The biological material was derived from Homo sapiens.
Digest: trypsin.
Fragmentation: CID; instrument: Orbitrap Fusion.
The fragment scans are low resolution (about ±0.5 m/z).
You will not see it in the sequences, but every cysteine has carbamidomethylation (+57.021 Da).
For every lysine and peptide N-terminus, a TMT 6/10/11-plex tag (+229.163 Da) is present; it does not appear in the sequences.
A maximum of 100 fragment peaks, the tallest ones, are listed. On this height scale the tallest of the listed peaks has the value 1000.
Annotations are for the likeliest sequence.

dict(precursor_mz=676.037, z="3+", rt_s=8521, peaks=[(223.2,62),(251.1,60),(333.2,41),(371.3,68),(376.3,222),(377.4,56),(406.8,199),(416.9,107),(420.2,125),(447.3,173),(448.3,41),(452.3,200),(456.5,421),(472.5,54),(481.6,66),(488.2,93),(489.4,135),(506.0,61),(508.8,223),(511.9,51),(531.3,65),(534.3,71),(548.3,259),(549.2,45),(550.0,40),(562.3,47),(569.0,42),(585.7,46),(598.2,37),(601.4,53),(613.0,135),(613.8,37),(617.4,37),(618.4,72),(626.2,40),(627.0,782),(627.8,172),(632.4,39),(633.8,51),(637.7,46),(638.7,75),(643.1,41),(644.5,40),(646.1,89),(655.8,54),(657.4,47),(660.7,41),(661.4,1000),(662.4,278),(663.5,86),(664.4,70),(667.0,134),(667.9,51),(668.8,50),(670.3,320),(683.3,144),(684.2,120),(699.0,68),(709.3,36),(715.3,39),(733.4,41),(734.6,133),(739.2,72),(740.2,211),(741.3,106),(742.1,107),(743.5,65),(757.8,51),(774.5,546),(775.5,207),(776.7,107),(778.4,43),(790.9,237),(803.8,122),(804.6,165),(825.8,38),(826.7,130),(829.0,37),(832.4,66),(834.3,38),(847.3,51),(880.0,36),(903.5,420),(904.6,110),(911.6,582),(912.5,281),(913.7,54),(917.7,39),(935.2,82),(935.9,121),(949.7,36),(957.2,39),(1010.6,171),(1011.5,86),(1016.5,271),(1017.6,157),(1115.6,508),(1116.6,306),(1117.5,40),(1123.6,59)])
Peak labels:
m/z 333.2: y3 +TGR
m/z 420.2: y4 +S
m/z 548.3: y5 +Q
m/z 661.4: y6 +L
m/z 774.5: y7 +I
m/z 911.6: y8 +H
m/z 456.5: y8 2+
m/z 1010.6: y9 +V
m/z 506.0: y9 2+
m/z 1123.6: y10 +L
m/z 488.2: b2 +EE
m/z 601.4: b3 +L
m/z 832.4: b5 +AC
m/z 416.9: b5 2+
m/z 903.5: b6 +A
m/z 1016.5: b7 +L
m/z 1115.6: b8 +V
m/z 627.0: b9 2+ +H
m/z 683.3: b10 2+ +I
m/z 740.2: b11 2+ +L
m/z 531.3: y5-NH3
m/z 452.3: y12 3+ or b6 2+
m/z 670.3: precursor-H2O 3+
m/z 549.2: y5 isotope
m/z 662.4: y6 isotope
m/z 775.5: y7 isotope
m/z 904.6: b6 isotope
m/z 912.5: y8 isotope
m/z 1011.5: y9 isotope
m/z 1017.6: b7 isotope
m/z 1116.6: b8 isotope
Peptide: EELACALVHILQSTGR
Assignment confidence: very strong, 99%
Matched intensity: 60%
Protein's organism: Homo sapiens
Order not shown by the fragments: E1-E2, A4-C5, T14-R16